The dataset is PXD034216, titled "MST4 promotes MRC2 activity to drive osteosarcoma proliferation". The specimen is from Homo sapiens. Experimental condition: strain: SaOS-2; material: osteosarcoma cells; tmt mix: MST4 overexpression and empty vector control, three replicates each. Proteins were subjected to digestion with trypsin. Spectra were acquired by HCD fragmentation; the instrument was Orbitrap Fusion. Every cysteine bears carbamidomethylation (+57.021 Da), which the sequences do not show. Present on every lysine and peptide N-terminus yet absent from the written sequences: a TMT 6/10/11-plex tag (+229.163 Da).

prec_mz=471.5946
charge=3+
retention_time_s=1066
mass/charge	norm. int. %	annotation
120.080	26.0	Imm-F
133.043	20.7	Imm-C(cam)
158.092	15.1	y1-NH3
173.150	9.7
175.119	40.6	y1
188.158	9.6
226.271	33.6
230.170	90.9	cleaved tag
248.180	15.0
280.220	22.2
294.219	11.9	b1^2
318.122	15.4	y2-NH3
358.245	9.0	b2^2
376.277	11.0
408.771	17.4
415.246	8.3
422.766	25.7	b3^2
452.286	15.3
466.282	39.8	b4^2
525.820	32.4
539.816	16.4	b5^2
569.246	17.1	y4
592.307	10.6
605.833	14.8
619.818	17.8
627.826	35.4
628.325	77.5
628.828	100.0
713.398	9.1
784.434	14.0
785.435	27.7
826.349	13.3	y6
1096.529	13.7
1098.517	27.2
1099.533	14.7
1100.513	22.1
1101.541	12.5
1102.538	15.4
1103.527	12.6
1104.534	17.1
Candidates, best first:
- KQESFCR, near certain, 99%
Chemical formula: C55[13C]8H103N15[15N]2O17S; Backbone bonds with an ion: 6 of 6; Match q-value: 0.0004; From protein: GRIP1-associated protein 1 (GRIPAP1, Q4V328); Position in protein: 238-244; Residues the ladder does not order: none